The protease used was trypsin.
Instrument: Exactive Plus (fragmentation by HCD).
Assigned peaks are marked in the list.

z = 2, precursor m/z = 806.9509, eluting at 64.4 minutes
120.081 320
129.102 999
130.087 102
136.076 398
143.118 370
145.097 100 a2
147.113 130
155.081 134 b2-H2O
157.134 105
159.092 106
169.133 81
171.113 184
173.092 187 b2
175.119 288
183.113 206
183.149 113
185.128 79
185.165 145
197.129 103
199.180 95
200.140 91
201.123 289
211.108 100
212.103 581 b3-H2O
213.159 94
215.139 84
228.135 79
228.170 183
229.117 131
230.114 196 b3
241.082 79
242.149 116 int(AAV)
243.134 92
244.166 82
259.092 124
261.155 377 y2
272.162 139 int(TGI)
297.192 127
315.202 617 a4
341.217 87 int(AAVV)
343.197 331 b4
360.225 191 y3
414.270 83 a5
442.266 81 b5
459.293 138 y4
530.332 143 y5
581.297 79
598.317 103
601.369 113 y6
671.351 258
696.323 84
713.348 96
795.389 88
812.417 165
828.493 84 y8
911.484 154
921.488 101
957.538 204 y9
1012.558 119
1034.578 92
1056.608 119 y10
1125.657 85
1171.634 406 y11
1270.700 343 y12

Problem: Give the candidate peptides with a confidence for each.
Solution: ATGIVDVENLAAVVKN
Confidence: 99%